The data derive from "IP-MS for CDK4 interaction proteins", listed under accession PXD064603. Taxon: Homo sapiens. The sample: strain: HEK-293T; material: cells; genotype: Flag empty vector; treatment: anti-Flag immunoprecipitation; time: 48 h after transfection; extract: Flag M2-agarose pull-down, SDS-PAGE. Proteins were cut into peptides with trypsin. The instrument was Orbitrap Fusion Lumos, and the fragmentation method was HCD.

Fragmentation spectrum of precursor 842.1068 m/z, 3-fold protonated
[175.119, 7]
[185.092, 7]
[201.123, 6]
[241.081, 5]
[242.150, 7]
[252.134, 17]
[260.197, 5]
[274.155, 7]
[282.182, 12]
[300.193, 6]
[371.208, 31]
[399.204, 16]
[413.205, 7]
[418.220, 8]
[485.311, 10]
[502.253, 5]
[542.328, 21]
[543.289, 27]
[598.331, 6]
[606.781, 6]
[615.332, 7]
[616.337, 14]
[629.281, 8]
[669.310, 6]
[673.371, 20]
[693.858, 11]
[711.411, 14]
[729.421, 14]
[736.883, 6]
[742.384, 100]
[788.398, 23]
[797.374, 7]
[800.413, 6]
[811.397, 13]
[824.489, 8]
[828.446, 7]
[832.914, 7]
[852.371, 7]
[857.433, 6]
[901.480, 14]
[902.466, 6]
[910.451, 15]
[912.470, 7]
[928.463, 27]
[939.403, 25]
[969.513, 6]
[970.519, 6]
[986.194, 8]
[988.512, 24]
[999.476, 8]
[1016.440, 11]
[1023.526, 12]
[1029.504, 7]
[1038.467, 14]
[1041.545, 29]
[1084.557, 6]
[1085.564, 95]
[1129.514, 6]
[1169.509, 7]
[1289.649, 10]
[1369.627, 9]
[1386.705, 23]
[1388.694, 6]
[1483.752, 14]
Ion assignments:
185.09: int PS
201.12: b2
242.15: int QL
252.13: int PPG
260.20: y2
282.18: b3-H2O
300.19: b3
399.20: int PPGF
413.21: int PSID
485.31: y4
543.29: y10++
673.37: y6
693.86: y13++
742.38: y14++
788.40: y7
901.48: y8
910.45: b8-H2O
928.46: b8
988.51: y9
1023.53: b9-H2O
1041.55: b9
1085.56: y10
1289.65: y12
1386.71: y13
1483.75: y14
Best candidate: LSVLEEEQLPPGFPSIDMGPQLK
Conf.: 99%
Modified residues: none
Theoretical neutral mass: 2523.2931 Da
Mass error: +2.2 ppm
Bond coverage: 13 of 22
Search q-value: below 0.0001
Protein: Receptor-type tyrosine-protein phosphatase F (PTPRF, P10586)
Location: 122-144
Precursor neutral mass: 2523.299 Da